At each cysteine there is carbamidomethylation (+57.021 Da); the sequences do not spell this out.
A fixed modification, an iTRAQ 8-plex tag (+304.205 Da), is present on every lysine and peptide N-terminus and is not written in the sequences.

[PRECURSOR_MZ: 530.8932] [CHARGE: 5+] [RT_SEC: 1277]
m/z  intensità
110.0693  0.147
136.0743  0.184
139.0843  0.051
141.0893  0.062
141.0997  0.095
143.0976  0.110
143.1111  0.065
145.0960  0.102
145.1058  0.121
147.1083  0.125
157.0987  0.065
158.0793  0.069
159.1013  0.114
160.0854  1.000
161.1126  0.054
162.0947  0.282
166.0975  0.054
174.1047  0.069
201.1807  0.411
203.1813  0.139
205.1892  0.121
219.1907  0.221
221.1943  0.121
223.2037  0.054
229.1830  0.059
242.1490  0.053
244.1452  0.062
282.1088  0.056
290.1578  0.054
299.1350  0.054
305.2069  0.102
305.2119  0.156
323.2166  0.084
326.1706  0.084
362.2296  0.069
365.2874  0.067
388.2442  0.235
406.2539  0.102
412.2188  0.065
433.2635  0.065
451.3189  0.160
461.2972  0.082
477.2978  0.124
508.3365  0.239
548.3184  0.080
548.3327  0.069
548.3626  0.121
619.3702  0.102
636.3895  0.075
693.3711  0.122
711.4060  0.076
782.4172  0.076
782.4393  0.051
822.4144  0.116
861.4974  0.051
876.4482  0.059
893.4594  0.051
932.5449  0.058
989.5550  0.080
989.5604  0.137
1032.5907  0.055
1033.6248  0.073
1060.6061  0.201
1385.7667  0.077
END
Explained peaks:
* 451.3189 = y1
* 508.3365 = y2
* 636.3895 = y3
* 406.2539 = b1
* 477.2978 = b2
* 693.3711 = b4
* 822.4144 = b5
* 893.4594 = b6
* 619.3702 = y3-NH3
* 932.5449 = y6-H2O
* 136.0743 = imm. Y
* 305.2119 = whole tag
Putative peptide: TATDEAYKDPSNLQGK
Est. probability: 99%
Modified residues: only the fixed ones
Elemental formula: C94[13C]21H188N29[15N]3O38
Calculated monoisotopic mass: 2649.4378 Da
Precursor error: -3.1 ppm
Cleavages seen: 8 of 15
From protein: Spectrin alpha chain, non-erythrocytic 1 (Sptan1, P16546)
Protein's organism: Mus musculus

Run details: Sample from Mus musculus. Sample conditions: material: cultured fibroblast cells; time: 24 h treatment; medium: DMEM with 10% fetal bovine serum; mixed in run: normal NIH-3T3 and Ras-transformed NIH-3T3 cells treated with vehicle (DMSO), geldanamycin, PU-H71 or pochoxime A. The proteins underwent trypsin digestion. Instrument used: TripleTOF 5600.